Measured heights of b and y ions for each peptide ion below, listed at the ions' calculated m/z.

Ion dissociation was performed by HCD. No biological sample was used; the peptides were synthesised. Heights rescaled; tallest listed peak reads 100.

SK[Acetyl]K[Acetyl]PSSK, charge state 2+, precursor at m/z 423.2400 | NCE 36
147.113 -> I=52.0 <y1>
234.145 -> I=32.0 <y2>
258.145 -> I=31.0 <b2>
321.177 -> I=24.0 <y3>
418.230 -> I=100.0 <y4>
428.250 -> I=20.0 <b3>
588.335 -> I=58.0 <y5>

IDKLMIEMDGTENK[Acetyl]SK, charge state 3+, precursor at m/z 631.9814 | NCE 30
147.113 -> I=20.0 <y1>
229.118 -> I=20.0 <b2>
234.145 -> I=30.0 <y2>
357.213 -> I=13.0 <b3>
374.695 -> I=7.0 <y6^2>
404.250 -> I=21.0 <y3>
422.236 -> I=16.0 <b7^2>
470.297 -> I=22.0 <b4>
518.293 -> I=60.0 <y4>
526.240 -> I=5.0 <y9^2>
545.270 -> I=4.0 <b9^2>
601.338 -> I=54.0 <b5>
647.336 -> I=67.0 <y5>
714.422 -> I=37.0 <b6>
748.384 -> I=37.0 <y6>
805.405 -> I=99.0 <y7>
833.413 -> I=7.0 <y14^2>
843.464 -> I=55.0 <b7>
890.926 -> I=6.0 <y15^2>
920.432 -> I=100.0 <y8>
1051.472 -> I=46.0 <y9>
1180.515 -> I=15.0 <y10>

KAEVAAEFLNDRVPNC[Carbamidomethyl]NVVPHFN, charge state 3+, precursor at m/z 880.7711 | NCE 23
133.061 -> I=5.0 <y1>
200.139 -> I=8.0 <b2>
280.129 -> I=8.0 <y2>
329.182 -> I=5.0 <b3>
417.188 -> I=3.0 <y3>
428.250 -> I=8.0 <b4>
499.287 -> I=6.0 <b5>
514.241 -> I=84.0 <y4>
570.325 -> I=5.0 <b6>
599.277 -> I=7.0 <y10^2>
613.309 -> I=9.0 <y5>
699.367 -> I=6.0 <b7>
722.383 -> I=11.0 <b13^2>
726.862 -> I=6.0 <y12^2>
826.421 -> I=5.0 <y7>
841.397 -> I=6.0 <y14^2>
846.436 -> I=5.0 <b8>
897.939 -> I=9.0 <y15^2>
964.968 -> I=6.0 <b17^2>
971.473 -> I=12.0 <y16^2>
1014.502 -> I=28.0 <b18^2>
1035.994 -> I=6.0 <y17^2>
1064.036 -> I=100.0 <b19^2>
1071.513 -> I=11.0 <y18^2>
1107.031 -> I=14.0 <y19^2>
1112.563 -> I=5.0 <b20^2>
1156.566 -> I=11.0 <y20^2>
1181.092 -> I=7.0 <b21^2>
1221.087 -> I=11.0 <y21^2>
1256.605 -> I=11.0 <y22^2>

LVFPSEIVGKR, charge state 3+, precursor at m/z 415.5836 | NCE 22
175.119 -> I=1.0 <y1>
213.160 -> I=17.0 <b2>
360.235 -> I=3.0 <y3>
394.735 -> I=3.0 <y7^2>
459.304 -> I=2.0 <y4>
516.795 -> I=100.0 <y9^2>
566.330 -> I=7.0 <y10^2>
572.388 -> I=2.0 <y5>
701.430 -> I=1.0 <y6>
788.462 -> I=4.0 <y7>
885.515 -> I=2.0 <y8>

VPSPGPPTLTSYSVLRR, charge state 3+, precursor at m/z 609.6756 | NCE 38
175.119 -> I=30.0 <y1>
197.128 -> I=20.0 <b2>
284.160 -> I=6.0 <b3>
440.754 -> I=2.0 <y7^2>
444.304 -> I=2.0 <y3>
491.277 -> I=6.0 <y8^2>
543.373 -> I=1.0 <y4>
547.819 -> I=7.0 <y9^2>
598.343 -> I=15.0 <y10^2>
630.405 -> I=3.0 <y5>
646.870 -> I=87.0 <y11^2>
695.396 -> I=63.0 <y12^2>
723.907 -> I=99.0 <y13^2>
733.388 -> I=2.0 <b8>
772.433 -> I=100.0 <y14^2>
793.468 -> I=2.0 <y6>
815.949 -> I=45.0 <y15^2>
864.476 -> I=10.0 <y16^2>
880.500 -> I=4.0 <y7>
981.548 -> I=5.0 <y8>
1094.632 -> I=2.0 <y9>
1195.679 -> I=2.0 <y10>
1292.732 -> I=6.0 <y11>
1446.806 -> I=1.0 <y13>